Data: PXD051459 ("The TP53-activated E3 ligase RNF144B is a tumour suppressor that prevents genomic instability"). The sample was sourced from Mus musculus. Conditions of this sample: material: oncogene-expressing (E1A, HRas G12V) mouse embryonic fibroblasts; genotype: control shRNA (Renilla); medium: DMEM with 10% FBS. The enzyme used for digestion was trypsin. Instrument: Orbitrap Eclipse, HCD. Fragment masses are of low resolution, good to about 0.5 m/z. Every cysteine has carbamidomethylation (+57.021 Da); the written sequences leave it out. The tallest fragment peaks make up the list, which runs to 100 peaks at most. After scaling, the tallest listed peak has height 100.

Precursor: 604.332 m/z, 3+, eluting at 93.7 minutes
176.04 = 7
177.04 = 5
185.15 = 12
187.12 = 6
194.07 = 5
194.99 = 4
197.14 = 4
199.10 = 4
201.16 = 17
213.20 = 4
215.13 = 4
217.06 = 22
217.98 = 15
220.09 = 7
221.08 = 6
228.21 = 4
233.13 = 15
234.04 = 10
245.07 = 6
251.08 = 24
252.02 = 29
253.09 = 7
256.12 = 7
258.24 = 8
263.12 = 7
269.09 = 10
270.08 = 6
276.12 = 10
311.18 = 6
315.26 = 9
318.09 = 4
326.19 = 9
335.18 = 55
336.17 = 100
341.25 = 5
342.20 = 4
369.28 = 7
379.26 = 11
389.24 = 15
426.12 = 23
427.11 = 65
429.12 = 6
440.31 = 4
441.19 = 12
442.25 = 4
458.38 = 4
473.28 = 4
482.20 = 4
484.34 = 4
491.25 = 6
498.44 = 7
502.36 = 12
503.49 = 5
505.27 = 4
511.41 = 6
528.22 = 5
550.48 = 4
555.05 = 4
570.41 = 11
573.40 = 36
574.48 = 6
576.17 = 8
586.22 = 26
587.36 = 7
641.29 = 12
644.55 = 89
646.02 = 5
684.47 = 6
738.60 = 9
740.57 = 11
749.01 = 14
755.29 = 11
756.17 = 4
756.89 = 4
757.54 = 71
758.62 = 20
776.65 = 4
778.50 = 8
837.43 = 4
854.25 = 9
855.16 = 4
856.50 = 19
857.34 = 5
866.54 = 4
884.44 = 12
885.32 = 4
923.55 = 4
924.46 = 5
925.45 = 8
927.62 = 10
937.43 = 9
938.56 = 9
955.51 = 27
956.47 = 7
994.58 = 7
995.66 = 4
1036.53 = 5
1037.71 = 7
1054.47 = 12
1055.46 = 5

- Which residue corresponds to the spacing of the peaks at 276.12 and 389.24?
  With a residue mass of 113.08, leucine or isoleucine (L/I) matches the gap of 113.12.

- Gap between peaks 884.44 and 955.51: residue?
  For a gap of 71.07, the match is alanine (A), with residue mass 71.04.

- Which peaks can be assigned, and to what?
  276.12 y2, 389.24 y3, 502.36 y4, 573.40 y5, 644.55 y6, 757.54 y7, 379.26 y7++, 856.50 y8, 927.62 y9, 586.22 y11++, 749.01 y14++, 201.16 b2, 315.26 b3, 511.41 b5, 755.29 b7, 884.44 b8, 955.51 b9, 1054.47 b10, 258.24 y2-H2O, 484.34 y4-H2O, 937.43 b9-H2O, 1036.53 b10-H2O, 503.49 y4 13C, 574.48 y5 13C, 756.17 b7 13C, 758.62 y7 13C, 857.34 y8 13C, 885.32 b8 13C, 956.47 b9 13C, 1055.46 b10 13C

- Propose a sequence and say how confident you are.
  SLNPVEDEAVIAALLEK [99%]

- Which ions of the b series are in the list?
  b2, b3, b5, b7, b8, b9 and b10.